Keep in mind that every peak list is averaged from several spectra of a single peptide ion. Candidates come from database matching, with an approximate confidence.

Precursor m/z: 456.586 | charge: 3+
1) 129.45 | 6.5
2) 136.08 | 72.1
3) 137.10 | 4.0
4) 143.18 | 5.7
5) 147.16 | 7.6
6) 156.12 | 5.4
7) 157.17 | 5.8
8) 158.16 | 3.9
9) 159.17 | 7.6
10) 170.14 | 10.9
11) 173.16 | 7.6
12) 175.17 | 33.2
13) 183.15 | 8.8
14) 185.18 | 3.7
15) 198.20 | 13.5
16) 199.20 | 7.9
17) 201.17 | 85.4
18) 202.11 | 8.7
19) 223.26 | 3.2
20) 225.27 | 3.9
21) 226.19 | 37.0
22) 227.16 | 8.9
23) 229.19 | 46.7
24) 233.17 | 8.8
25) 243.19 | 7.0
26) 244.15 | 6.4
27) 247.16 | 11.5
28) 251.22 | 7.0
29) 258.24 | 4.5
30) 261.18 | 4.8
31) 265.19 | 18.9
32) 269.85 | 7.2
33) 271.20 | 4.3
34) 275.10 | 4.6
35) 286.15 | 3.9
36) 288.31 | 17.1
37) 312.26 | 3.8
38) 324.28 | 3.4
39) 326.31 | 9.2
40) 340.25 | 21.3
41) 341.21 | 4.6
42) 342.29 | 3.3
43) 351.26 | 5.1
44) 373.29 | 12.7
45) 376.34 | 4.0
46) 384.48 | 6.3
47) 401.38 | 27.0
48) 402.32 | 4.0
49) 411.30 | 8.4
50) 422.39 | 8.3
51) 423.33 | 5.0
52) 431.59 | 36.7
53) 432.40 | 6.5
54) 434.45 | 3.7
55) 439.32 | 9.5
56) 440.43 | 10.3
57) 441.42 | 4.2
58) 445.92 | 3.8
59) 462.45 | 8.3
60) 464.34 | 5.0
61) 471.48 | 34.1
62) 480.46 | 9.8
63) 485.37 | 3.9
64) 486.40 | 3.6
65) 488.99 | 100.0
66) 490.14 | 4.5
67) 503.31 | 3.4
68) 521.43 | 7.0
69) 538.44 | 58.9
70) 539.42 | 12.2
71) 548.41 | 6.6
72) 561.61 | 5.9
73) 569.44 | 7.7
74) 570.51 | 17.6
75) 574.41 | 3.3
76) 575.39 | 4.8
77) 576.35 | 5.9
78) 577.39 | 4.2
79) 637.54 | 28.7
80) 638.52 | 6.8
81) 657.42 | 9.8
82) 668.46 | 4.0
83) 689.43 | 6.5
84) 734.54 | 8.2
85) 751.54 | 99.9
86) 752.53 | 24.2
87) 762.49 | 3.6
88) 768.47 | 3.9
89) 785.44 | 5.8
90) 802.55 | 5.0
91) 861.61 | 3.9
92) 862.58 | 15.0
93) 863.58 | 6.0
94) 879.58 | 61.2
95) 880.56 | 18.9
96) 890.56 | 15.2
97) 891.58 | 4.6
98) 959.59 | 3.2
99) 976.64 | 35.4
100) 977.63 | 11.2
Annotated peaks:
175.17: y1
288.31: y2
401.38: y3
538.44: y4
637.54: y5
751.54: y6
376.34: y6^2+
879.58: y7
440.43: y7^2+
976.64: y8
488.99: y8^2+
326.31: y8^3+
570.51: y9^2+
229.19: b2
157.17: y1-H2O
271.20: y2-NH3
521.43: y4-NH3
734.54: y6-NH3
862.58: y7-NH3
201.17: a2
136.08: Y immonium
402.32: y3 isotope
539.42: y4 isotope
638.52: y5 isotope
752.53: y6 isotope
863.58: y7-NH3 isotope
880.56: y7 isotope
977.63: y8 isotope
Top hit: VEYPQNVHLIR
Confidence: 99%
Other possibilities: none
Modified residues: none; Elemental formula: C62H98N18O17; Monoisotopic mass: 1366.7357 Da; Matched intensity: 60%; Backbone bonds with an ion: 9 of 10; Order taken from the database: V1-E2

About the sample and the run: The biological source of the sample is Zea mays. These are HCD spectra. Expect fragment mass errors of up to 0.5 m/z.